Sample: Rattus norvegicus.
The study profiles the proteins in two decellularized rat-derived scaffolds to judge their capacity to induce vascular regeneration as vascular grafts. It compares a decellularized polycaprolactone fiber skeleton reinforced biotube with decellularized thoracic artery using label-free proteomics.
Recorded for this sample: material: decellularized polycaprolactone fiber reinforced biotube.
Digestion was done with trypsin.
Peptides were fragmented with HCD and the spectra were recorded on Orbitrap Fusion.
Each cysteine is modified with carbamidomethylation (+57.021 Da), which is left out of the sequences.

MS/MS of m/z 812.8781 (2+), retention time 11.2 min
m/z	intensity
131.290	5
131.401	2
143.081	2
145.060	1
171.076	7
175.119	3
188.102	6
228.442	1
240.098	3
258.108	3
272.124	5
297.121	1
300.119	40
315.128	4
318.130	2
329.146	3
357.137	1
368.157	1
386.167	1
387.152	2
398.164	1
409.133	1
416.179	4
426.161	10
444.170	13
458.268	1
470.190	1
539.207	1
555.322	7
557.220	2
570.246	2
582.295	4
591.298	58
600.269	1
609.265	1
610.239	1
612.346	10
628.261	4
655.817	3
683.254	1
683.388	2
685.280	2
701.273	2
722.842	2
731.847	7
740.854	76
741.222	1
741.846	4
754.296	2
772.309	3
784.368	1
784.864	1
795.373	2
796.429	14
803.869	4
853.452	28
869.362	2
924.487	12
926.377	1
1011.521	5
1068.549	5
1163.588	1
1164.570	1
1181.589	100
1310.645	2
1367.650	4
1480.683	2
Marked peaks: 175.119: y_1 +R | 458.268: y_4 +P[Oxidation]GL | 555.322: y_5 +P | 612.346: y_6 +G | 683.388: y_7 +A | 796.429: y_8 +P[Oxidation] | 853.452: y_9 +G | 924.487: y_10 +A | 1011.521: y_11 +S | 1068.549: y_12 +G | 1181.589: y_13 +P[Oxidation] | 591.298: y_13++ | 655.817: y_14++ +E | 1367.650: y_15 +G | 740.854: y_16++ +P[Oxidation] | 784.368: y_17++ +S | 145.060: b_2 +GS | 258.108: b_3 +P[Oxidation] | 315.128: b_4 +G | 444.170: b_5 +E | 557.220: b_6 +P[Oxidation] | 701.273: b_8 +GS | 772.309: b_9 +A | 1163.588: y_13-H2O | 1164.570: y_13-NH3 | 582.295: y_13-H2O++ | 731.847: y_16-H2O++ | 240.098: b_3-H2O | 297.121: b_4-H2O | 426.161: b_5-H2O | 539.207: b_6-H2O | 683.254: b_8-H2O | 754.296: b_9-H2O | 416.179: a_5 | 803.869: precursor-H2O++ | 143.081: internal-P[Oxidation]G-CO | 171.076: internal-P[Oxidation]G | 300.119: internal-P[Oxidation]GE | 329.146: internal-P[Oxidation]GSA | 357.137: internal-GEP[Oxidation]G | 386.167: internal-P[Oxidation]GSAG | 387.152: internal-SP[Oxidation]GE | 470.190: internal-P[Oxidation]GEP[Oxidation]G | 784.864: y_17++ isotope
Best candidate: GSP[Oxidation]GEP[Oxidation]GSAGP[Oxidation]AGPP[Oxidation]GLR
Confidence: 75%